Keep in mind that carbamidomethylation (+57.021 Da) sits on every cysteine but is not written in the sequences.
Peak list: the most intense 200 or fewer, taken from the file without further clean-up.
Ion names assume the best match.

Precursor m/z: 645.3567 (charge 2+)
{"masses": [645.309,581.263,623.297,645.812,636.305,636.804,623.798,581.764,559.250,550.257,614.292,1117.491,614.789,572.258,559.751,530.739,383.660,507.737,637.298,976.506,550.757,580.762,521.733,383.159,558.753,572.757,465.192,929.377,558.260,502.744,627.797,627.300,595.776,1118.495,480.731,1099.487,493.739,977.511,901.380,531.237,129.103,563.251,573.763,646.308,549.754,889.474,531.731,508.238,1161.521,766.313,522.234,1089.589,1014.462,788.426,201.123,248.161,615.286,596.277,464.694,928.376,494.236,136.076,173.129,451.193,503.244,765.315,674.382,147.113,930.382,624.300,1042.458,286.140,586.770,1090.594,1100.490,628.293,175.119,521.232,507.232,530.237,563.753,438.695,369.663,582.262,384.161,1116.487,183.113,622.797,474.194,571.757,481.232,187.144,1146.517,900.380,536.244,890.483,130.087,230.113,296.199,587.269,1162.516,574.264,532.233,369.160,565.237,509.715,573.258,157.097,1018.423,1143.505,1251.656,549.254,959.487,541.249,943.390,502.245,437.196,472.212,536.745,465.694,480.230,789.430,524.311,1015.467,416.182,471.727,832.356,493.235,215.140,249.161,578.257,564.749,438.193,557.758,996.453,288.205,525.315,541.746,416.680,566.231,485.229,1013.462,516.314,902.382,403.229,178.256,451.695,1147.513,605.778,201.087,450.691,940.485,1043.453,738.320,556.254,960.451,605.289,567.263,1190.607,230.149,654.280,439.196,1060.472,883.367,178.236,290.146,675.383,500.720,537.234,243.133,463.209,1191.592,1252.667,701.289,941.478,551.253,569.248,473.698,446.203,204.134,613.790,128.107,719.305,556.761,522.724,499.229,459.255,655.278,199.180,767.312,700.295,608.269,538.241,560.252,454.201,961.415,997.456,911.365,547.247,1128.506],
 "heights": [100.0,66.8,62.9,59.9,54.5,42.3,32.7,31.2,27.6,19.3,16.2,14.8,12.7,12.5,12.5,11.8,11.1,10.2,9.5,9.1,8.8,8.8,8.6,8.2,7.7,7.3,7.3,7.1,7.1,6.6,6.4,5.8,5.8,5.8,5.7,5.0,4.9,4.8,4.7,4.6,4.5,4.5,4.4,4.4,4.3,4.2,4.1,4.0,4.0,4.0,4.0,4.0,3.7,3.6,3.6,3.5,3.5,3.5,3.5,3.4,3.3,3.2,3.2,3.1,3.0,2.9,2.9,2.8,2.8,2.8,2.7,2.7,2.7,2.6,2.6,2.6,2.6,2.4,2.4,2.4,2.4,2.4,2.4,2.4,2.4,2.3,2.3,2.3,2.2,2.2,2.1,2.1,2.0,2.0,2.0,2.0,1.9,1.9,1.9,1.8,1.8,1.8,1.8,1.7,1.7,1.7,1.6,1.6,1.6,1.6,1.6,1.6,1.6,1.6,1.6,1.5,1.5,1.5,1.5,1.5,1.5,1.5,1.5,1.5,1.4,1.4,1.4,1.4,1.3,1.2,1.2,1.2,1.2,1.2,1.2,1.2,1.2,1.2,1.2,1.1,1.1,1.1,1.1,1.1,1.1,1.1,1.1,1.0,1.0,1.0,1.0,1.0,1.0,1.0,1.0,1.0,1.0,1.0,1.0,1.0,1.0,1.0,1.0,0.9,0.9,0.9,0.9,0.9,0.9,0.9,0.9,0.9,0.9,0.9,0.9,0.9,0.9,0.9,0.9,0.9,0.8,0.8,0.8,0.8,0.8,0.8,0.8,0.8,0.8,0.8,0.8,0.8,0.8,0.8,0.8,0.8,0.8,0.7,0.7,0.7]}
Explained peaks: 175.119: y1 +R | 290.146: y2 +D | 403.229: y3 +I | 516.314: y4 +L | 674.382: y6 +GT | 788.426: y7 +N | 889.474: y8 +T | 976.506: y9 +S | 1089.589: y10 +L | 201.123: b2 +VT | 959.487: y9-NH3 | 183.113: b2-H2O | 296.199: b3-H2O | 173.129: a2 | 675.383: y6 M+1 | 789.430: y7 M+1 | 890.483: y8 M+1 | 977.511: y9 M+1 | 1090.594: y10 M+1
Sequences that fit: {"VTLSTNGTLIDR": 0.90}
Formula: C54H96N16O20 | Monoisotopic mass: 1288.6987 Da | Error: +0.1 ppm | Intensity explained: 5% | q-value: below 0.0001 | Observed mass: 1288.699 Da

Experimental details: Taxonomy: Moorella thermoacetica ATCC 39073. Sample details: strain: ATCC 39073. Digestion of the proteins employed trypsin. The fragmentation method was HCD, and the measurements were made on Orbitrap Fusion Lumos.